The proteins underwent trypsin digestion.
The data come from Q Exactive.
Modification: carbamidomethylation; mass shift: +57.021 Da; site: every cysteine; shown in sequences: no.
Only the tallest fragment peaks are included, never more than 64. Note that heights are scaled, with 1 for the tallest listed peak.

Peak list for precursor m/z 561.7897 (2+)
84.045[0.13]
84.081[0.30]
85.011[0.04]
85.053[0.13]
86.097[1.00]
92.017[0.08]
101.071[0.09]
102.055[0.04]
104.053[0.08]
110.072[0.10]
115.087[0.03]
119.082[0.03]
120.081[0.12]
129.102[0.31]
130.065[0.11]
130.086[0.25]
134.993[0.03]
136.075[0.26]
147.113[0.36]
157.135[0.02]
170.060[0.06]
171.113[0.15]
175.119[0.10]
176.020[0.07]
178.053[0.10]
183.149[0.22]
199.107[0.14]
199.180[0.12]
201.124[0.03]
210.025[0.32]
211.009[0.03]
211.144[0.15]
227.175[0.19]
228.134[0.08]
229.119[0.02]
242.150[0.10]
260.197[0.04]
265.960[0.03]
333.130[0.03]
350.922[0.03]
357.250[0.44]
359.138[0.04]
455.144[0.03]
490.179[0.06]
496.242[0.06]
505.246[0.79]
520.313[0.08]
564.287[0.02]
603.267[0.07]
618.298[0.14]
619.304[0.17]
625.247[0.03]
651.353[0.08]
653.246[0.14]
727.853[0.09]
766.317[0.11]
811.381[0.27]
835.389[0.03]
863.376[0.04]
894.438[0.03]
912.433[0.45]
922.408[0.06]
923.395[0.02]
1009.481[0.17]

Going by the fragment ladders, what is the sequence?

Precursor neutral mass is 1121.565 Da (m/z 561.7897, charge state 2+).

y series, reading in from the C-terminus, initial value water plus a proton (19.018):
y1 147.113: +128.095 = K
y2 260.197: +113.084 = L/I
y3 357.250: +97.053 = P
y4 520.313: +163.063 = Y
y5 651.353: +131.040 = M
y6 811.381: +160.028 = C(+57.02)
y7 912.433: +101.052 = T
y8 1009.481: +97.048 = P
Beyond the last y ion, up to the whole peptide (MH+): 113.09 = L/I

b series, N-terminal residue first, counted from a proton (1.007):
b2 211.144: +210.137 = a mass that would fit L/I + P
b 603.267: +392.123 = an unread stretch
b 766.317: +163.050 = Y
b 863.376: +97.059 = P
From the end of the b ladder to the whole peptide (MH+, less water): 241.19 = a mass that would fit K + L/I

The peptide that matches is LPTCMYPLK, with a calculated mass of 1121.561 Da. The masses do not tell L from I, so that choice is not read from the ladders.

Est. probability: 99%
Fragment assignments:
84.081 immonium K-NH3
86.097 immonium L/I
104.053 immonium M
129.102 y1-H2O
130.086 y1-NH3
136.075 immonium Y
147.113 y1
171.113 internal PT-CO
183.149 a2
199.107 internal PT
211.144 b2
260.197 y2
357.250 y3
359.138 internal PTC
455.144 internal CMY
490.179 internal PTCM
496.242 y8-H2O²⁺
505.246 y8²⁺
520.313 y4
603.267 b5
651.353 y5
653.246 internal PTCMY
766.317 b6
811.381 y6
835.389 a7
863.376 b7
912.433 y7
1009.481 y8